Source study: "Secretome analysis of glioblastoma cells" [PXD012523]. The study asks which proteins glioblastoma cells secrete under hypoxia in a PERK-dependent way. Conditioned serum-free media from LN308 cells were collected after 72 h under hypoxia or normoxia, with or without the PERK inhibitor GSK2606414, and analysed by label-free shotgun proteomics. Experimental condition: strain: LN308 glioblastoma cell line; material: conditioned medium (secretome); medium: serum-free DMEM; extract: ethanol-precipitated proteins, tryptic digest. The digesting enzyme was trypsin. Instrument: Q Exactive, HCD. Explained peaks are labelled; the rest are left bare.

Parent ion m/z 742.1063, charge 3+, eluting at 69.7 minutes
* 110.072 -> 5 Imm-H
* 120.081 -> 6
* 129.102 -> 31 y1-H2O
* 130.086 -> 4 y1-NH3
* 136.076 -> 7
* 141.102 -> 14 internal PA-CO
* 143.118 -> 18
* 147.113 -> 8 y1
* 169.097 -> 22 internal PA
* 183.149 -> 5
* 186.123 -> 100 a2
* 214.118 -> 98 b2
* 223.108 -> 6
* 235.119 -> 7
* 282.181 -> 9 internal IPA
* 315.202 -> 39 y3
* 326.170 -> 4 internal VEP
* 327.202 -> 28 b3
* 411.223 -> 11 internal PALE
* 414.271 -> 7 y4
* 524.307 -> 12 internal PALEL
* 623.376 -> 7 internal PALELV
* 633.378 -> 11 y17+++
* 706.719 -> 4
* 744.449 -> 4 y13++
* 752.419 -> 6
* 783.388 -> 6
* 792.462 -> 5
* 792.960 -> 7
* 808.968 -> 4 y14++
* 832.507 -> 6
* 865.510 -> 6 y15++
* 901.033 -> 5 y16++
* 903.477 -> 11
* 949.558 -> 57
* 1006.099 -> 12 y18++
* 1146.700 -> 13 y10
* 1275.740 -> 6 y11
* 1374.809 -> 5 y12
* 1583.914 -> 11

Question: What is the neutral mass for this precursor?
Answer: By the relation M = (m/z − 1.00728) × 3, M is 2223.297 Da.

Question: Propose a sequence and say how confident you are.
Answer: NVIPALELVEPIKKHEVPAK
Assignment confidence: near certain, 99%